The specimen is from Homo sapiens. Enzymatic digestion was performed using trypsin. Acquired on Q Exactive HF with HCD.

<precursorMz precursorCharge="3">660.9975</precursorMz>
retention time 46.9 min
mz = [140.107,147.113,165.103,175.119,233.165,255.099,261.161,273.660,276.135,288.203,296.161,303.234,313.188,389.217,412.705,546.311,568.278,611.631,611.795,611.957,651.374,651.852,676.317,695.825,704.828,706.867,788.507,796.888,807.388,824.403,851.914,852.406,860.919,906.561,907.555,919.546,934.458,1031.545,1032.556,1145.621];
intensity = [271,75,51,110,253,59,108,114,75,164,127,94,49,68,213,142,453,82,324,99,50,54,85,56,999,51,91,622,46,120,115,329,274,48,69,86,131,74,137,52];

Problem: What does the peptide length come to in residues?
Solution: It contains 17 residues.

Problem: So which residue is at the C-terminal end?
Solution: R, that is, arginine.

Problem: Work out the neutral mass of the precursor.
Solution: The calculation (m/z − 1.00728) × 3 returns 1979.971 Da.

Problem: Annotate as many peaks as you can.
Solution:
y1 +R	175.119
y5	546.311
y5++	273.660
y7 +YD	824.403
y7++	412.705
y10++ +PVD	568.278
y11++ +S	611.795
y12++ +E	676.317
y13++ +G	704.828
y14++ +K(prop)	796.888
y15++ +Q	860.919
y16++ +F	934.458
b2 +IF	261.161
b3 +Q	389.217
y13-H2O++	695.825
y15-H2O++	851.914
y15-NH3++	852.406
a2	233.165
int(FQ)	276.135
int(QK(prop))	313.188

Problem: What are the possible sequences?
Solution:
1. IFQK(prop)GESPVDYDGGRTR (prob. 90%)

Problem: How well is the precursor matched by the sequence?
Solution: The theoretical value, m/z 660.9973, yields a relative error of +0.3 ppm.

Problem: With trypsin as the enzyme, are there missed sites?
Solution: 1 (after R15).